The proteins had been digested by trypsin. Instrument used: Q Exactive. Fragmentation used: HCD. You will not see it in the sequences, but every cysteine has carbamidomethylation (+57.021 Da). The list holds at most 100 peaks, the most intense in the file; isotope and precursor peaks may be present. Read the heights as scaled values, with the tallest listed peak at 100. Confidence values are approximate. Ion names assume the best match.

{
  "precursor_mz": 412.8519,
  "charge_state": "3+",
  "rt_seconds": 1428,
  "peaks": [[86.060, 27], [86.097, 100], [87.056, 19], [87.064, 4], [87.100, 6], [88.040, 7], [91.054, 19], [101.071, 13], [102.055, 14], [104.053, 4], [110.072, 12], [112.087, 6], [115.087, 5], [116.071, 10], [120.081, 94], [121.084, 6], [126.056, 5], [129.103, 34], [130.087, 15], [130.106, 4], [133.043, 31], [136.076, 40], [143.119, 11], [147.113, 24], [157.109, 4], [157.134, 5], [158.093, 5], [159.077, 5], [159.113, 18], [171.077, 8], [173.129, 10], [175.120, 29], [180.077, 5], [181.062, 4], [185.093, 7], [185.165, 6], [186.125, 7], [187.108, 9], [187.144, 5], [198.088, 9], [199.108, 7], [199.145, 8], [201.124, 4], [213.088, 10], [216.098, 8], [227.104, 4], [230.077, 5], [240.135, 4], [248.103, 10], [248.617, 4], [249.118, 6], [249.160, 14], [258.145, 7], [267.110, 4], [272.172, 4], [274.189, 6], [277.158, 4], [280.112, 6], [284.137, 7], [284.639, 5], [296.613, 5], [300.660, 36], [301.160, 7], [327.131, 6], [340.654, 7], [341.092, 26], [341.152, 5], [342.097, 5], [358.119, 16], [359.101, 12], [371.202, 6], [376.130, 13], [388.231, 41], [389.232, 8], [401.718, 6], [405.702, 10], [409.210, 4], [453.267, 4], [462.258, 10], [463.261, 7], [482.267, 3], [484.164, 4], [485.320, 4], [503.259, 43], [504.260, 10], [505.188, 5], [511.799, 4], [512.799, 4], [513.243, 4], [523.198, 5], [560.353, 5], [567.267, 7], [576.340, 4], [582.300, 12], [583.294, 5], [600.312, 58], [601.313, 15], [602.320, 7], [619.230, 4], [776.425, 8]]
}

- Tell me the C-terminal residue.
  Arginine, i.e. R.

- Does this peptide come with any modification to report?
  No modification to report.

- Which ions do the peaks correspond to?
  * 175.120 = y1
* 274.189 = y2
* 388.231 = y3
* 503.259 = y4
* 600.312 = y5
* 300.660 = y5^2
* 216.098 = b2
* 376.130 = b3
* 523.198 = b4
* 157.109 = y1-18
* 158.093 = y1-17
* 371.202 = y3-17
* 582.300 = y5-18
* 198.088 = b2-18
* 358.119 = b3-18
* 359.101 = b3-17
* 505.188 = b4-18
* 619.230 = b5-18
* 101.071 = a1
* 327.131 = internal NPD
* 87.056 = imm N
* 88.040 = imm D
* 112.087 = imm R-17
* 120.081 = imm F
* 133.043 = imm C(cam)
* 121.084 = imm F+i
* 301.160 = y5^2+i
* 389.232 = y3+i
* 504.260 = y4+i
* 601.313 = y5+i
* 602.320 = y5+2i

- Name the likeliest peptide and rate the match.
  QSCFNPDNVR
Estimated confidence: 99%
Competing matches: n/a

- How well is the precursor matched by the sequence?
  Since the calculated m/z is 412.8524, the error works out to -1.2 ppm.

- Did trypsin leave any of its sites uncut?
  No site was missed.

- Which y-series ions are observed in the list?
  y1, y2, y3, y4 and y5.